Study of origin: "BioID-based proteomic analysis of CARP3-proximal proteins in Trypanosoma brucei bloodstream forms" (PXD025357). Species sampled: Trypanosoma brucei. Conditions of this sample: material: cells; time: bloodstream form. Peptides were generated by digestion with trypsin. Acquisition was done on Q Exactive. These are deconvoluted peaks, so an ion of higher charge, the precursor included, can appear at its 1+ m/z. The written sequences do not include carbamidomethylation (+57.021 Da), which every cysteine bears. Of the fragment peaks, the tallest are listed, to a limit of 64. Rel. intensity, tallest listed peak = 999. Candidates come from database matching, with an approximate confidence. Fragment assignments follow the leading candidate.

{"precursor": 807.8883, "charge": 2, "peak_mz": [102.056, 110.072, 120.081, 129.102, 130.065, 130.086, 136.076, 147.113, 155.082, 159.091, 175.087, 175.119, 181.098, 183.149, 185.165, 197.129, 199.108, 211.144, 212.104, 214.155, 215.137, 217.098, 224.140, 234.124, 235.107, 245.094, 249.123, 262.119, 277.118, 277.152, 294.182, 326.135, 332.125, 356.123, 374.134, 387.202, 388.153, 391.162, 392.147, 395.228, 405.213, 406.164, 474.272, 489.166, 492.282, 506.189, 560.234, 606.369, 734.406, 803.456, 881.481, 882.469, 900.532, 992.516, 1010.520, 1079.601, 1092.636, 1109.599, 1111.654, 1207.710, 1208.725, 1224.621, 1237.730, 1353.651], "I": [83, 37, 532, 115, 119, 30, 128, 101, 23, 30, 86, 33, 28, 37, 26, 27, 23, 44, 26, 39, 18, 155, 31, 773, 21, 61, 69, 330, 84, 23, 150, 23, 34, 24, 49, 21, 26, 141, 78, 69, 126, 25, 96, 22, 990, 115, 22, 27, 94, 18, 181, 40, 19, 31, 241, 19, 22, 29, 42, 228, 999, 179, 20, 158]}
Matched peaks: 492.282 is y4, 234.124 is a2, 120.081 is imm. F, 262.119 is b2, 1010.520 is y8, 881.481 is y7, 1224.621 is y10, 1353.651 is y11, 294.182 is y2, 391.162 is b3, 129.102 is y1-H2O, 506.189 is b4, 147.113 is y1, 474.272 is y4-H2O, 734.406 is y6, 277.118 is int. FE, 102.056 is imm. E, 392.147 is int. FED, 249.123 is int. TF, 395.228 is y3, 245.094 is b2-NH3, 374.134 is b3-NH3, 211.144 is int. LP, 183.149 is int. LP-CO, 992.516 is y8-H2O, 130.086 is y1-NH3, 1109.599 is y9, 181.098 is int. PT-H2O, 388.153 is int. EFE-H2O, 406.164 is int. EFE, 277.152 is y2-NH3, 199.108 is int. PT, 489.166 is b4-NH3
Candidate sequences:
* NFEDVEFELPTFK | 99%
Share of listed intensity explained: 67%; Cleavages seen: 10 of 12; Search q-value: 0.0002; From protein: Heat shock protein, putative (Tb10.389.0880, Q388X2); Residues: 676-688; Organism: Trypanosoma brucei; Precursor neutral mass: 1613.762 Da; Residues whose order the peaks leave open: N1-F2, E8-L9